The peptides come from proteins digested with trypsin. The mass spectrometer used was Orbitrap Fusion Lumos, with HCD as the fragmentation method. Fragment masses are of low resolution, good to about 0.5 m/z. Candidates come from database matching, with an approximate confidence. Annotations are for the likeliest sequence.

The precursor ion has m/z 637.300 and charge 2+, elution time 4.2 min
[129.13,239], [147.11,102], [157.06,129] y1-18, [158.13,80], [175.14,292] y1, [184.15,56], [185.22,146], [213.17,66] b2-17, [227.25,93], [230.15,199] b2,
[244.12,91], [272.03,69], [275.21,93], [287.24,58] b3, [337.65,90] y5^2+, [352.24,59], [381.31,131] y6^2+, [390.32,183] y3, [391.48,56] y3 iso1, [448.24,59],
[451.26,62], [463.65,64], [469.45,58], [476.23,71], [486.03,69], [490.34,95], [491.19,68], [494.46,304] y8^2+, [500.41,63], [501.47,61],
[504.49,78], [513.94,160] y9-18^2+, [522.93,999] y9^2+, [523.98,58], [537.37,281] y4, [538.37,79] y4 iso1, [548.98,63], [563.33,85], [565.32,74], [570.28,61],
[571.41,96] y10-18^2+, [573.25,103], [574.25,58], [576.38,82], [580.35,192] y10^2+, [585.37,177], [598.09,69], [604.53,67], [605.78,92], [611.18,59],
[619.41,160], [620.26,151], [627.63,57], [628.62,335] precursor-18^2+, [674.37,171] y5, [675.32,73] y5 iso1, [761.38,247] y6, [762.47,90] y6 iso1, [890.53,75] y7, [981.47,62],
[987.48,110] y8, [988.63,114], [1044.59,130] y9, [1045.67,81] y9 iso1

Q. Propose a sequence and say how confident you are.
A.
#1 NDGPESHFSKR 99%

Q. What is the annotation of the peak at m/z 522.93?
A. The peak at m/z 522.93 comes from y9^2+, that is, the last 9 residues (GPESHFSKR), charge 2+.

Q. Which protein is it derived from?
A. Phospho-N-acetylmuramoyl-pentapeptide-transferase (mraY, P64258), residues 59 to 69.

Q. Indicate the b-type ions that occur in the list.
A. b2 and b3.